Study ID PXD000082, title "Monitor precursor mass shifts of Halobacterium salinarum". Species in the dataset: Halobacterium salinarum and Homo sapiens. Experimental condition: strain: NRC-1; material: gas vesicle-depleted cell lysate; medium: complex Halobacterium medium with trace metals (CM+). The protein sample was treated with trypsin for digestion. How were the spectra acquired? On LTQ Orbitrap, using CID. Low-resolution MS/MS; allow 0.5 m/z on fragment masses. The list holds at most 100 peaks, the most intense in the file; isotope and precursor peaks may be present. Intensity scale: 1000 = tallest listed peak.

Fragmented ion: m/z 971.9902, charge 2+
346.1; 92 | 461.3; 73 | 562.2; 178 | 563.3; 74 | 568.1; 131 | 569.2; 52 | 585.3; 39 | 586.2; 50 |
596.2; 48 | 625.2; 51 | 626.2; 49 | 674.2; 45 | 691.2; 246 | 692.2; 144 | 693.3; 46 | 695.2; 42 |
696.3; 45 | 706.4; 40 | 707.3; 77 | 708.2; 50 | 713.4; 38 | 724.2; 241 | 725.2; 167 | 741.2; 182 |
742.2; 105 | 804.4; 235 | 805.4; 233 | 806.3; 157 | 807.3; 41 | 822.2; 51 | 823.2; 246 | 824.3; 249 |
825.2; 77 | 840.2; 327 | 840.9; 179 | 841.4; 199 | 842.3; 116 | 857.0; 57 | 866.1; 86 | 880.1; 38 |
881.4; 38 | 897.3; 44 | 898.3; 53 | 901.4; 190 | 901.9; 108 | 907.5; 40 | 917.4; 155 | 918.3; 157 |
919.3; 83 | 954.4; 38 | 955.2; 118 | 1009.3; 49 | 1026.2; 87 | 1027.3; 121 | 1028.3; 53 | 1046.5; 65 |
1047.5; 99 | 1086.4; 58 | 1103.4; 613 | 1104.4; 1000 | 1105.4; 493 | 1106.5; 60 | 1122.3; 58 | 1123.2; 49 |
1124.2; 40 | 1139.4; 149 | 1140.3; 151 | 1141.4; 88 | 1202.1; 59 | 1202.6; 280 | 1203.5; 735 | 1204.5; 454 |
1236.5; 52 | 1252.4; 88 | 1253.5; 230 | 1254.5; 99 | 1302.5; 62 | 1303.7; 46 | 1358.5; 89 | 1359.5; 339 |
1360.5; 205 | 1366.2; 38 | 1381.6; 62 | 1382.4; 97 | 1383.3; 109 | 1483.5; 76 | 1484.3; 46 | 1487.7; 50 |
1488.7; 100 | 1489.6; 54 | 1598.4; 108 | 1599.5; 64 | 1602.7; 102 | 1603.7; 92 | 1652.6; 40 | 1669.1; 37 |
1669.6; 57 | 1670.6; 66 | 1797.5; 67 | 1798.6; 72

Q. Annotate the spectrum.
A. {"346.1": "y4", "461.3": "y5 +D", "562.2": "y6 +T", "691.2": "y7 +E", "804.4": "y8 +L", "917.4": "y9 +I", "1046.5": "y10 +E", "1103.4": "y11 +G", "1202.6": "y12 +V", "1358.5": "y14 +GV", "1487.7": "y15 +E", "585.3": "b6", "741.2": "b8 +GV", "840.2": "b9 +V", "897.3": "b10 +G", "1026.2": "b11 +E", "1139.4": "b12 +I", "1252.4": "b13 +L", "1381.6": "b14 +E", "674.2": "y7-NH3", "1086.4": "y11-NH3", "568.1": "b6-NH3", "625.2": "b7-NH3", "724.2": "b8-NH3", "822.2": "b9-H2O", "823.2": "b9-NH3", "1009.3": "b11-NH3", "1122.3": "b12-NH3", "563.3": "y6 M+1", "569.2": "b6-NH3 M+1", "692.2": "y7 M+1", "742.2": "b8 M+1", "1123.2": "b12-NH3 M+1"}

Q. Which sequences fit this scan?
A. AAAQNEGVVGEILETDAGAK
Certainty: 99%
Runners-up: none

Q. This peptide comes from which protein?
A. Aminopeptidase (Homolog to leucyl aminopeptidase/ aminopeptidase T) (pepB3, Q9HMH0, Halobacterium salinarum), residues 258 to 277.

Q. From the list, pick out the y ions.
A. y4, y5, y6, y7, y8, y9, y10, y11, y12, y14 and y15.

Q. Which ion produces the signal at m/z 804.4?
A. Peak at m/z 804.4, assigned y8: the last 8 residues (LETDAGAK), charge 1+.

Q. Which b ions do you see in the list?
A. b6, b8, b9, b10, b11, b12, b13 and b14.